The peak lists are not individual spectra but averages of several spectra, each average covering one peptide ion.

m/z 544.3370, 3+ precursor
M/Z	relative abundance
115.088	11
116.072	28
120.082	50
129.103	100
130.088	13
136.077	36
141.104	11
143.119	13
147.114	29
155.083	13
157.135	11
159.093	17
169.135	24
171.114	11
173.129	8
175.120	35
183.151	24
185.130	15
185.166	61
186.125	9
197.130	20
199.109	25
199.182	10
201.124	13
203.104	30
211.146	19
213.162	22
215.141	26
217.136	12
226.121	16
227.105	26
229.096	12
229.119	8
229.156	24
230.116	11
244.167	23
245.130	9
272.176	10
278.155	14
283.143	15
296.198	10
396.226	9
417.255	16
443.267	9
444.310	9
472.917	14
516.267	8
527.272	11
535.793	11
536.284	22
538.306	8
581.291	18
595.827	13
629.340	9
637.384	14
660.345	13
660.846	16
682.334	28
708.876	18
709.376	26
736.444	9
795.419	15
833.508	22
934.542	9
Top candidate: KLDVKITPVVFIMK, probability 99%
Formula: C78H135N17O18S; Matched intensity: 24%; Cleavages seen: 7 of 13; Source protein: Dihydrolipoyllysine-residue acetyltransferase component of pyruvate dehydrogenase complex (aceF, P06959); Species: Escherichia coli; Stretches of unproven order: K1-I6, F11-I12
Fragment matches:
Imm-F: 120.082
y1-H2O+: 129.103
y1-NH3+: 130.088
y1+: 147.114
y2+: 278.155
y7++: 417.255
y4+: 538.306
y5+: 637.384
y6+: 736.444
y7+: 833.508
y8+: 934.542

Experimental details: The sample was prepared from Escherichia coli. Peptides were fragmented with HCD.